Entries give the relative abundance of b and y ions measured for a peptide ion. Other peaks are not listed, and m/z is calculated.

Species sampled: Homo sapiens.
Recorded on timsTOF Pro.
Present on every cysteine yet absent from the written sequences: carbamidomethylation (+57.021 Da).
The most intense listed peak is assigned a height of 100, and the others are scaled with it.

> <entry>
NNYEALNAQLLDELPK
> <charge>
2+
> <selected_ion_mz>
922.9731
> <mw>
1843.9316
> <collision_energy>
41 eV
229.093 = 72.4 b2
357.250 = 75.5 y3
392.156 = 50.0 b3
521.199 = 63.8 b4
592.236 = 74.5 b5
601.319 = 67.0 y5
705.320 = 59.6 b6
714.403 = 77.6 y6
827.487 = 58.5 y7
890.400 = 100.0 b8
955.546 = 63.8 y8
1026.583 = 36.2 y9
1131.543 = 53.2 b10
1140.626 = 56.4 y10
1244.627 = 90.4 b11
1253.710 = 89.4 y11
1324.747 = 29.8 y12
1453.790 = 29.8 y13
1488.697 = 95.8 b13
END

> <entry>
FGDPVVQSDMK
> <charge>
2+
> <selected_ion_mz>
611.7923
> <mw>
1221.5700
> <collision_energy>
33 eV
205.097 = 27.0 b2
278.153 = 11.5 y2
320.124 = 14.3 b3
393.180 = 12.8 y3
417.177 = 11.3 b4
480.212 = 15.8 y4
516.245 = 17.6 b5
608.271 = 80.1 y5
615.314 = 11.9 b6
707.339 = 100.0 y6
743.372 = 13.7 b7
806.408 = 34.4 y7
903.460 = 86.1 y8
945.431 = 11.1 b9
1018.487 = 24.2 y9
1075.509 = 12.9 y10
1076.472 = 10.1 b10
END

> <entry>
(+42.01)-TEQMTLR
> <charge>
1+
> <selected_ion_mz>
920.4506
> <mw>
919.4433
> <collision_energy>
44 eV
401.167 = 100.0 b3
520.291 = 84.1 y4
532.207 = 67.5 b4
633.255 = 46.0 b5
648.350 = 72.2 y5
END

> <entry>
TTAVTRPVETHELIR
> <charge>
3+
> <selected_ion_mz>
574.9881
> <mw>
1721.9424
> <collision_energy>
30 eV
334.198 = 25.1 y5++
384.722 = 32.1 y6++
478.264 = 31.2 b9++
530.330 = 12.4 y4
547.304 = 23.6 y9++
597.317 = 3.0 b11++
625.354 = 31.8 y10++
667.389 = 27.6 y5
675.878 = 100.0 y11++
718.381 = 38.5 b13++
725.412 = 45.5 y12++
727.410 = 30.9 b7
760.931 = 97.0 y13++
774.923 = 7.3 b14++
811.455 = 36.4 y14++
826.478 = 21.5 b8
897.479 = 15.1 y7
955.521 = 3.9 b9
1056.568 = 19.1 b10
1093.600 = 24.5 y9
1193.627 = 7.3 b11
END

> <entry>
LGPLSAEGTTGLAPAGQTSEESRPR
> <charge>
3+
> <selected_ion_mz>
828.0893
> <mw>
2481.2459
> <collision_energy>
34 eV
268.166 = 31.4 b3
381.250 = 36.2 b4
539.319 = 37.2 b6
644.347 = 61.2 y5
668.361 = 45.2 b7
778.395 = 53.2 y15++
826.430 = 48.4 b9
828.919 = 29.8 y16++
879.442 = 44.7 y17++
907.953 = 38.3 y18++
972.474 = 40.4 y19++
1007.993 = 77.1 y20++
1051.509 = 100.0 y21++
1108.051 = 39.4 y22++
END

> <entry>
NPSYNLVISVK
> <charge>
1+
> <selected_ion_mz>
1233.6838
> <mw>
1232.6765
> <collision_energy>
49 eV
689.325 = 54.8 b6
788.394 = 86.5 b7
901.478 = 70.2 b8
935.556 = 46.1 y8
988.510 = 80.8 b9
1087.578 = 100.0 b10
1119.641 = 51.9 y10
END

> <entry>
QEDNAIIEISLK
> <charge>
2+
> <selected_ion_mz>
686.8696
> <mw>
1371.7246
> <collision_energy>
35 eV
347.229 = 97.9 y3
460.313 = 72.5 y4
558.215 = 95.9 b5
589.356 = 25.5 y5
671.299 = 96.9 b6
702.440 = 100.0 y6
815.524 = 94.9 y7
886.561 = 57.1 y8
1115.631 = 58.2 y10
1244.673 = 78.6 y11
END

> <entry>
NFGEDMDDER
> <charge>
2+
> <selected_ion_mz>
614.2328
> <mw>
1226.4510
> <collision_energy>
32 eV
262.119 = 57.4 b2
304.162 = 36.4 y2
419.188 = 48.1 y3
448.183 = 63.6 b4
534.215 = 52.5 y4
563.210 = 45.7 b5
665.256 = 67.9 y5
780.283 = 31.5 y6
909.325 = 43.8 y7
924.304 = 55.6 b8
966.347 = 100.0 y8
END